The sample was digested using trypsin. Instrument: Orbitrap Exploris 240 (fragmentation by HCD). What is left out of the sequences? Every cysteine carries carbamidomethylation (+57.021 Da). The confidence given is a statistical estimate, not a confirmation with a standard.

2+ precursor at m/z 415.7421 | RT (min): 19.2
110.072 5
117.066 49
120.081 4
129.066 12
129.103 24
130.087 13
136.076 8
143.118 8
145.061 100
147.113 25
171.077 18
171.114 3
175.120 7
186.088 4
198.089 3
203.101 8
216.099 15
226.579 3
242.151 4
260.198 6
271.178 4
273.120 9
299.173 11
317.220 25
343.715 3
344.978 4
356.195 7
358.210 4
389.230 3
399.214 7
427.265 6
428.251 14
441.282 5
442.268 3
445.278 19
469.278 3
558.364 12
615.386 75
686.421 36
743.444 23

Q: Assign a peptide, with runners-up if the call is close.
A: SGAGIQGLK (confidence 99%)

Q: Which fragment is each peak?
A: 145.061 (b2), 615.386 (y6), 117.066 (a2), 686.421 (y7), 317.220 (y3), 147.113 (y1), 129.103 (y1-H2O), 743.444 (y8), 445.278 (y4), 216.099 (b3), 428.251 (y4-NH3), 130.087 (y1-NH3), 129.066 (internal GA), 558.364 (y5), 299.173 (internal GIQ), 273.120 (b4), 143.118 (internal GI-CO), 356.195 (internal GIQG), 427.265 (y4-H2O), 260.198 (y2), 186.088 (internal QG), 242.151 (internal IQ), 198.089 (b3-H2O), 343.715 (y7++), 171.114 (internal GI)

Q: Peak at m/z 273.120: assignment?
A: m/z 273.120 represents b4, namely the first 4 residues (SGAG), charge 1+.

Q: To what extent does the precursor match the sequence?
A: Computed m/z 415.7402, giving +4.7 ppm error.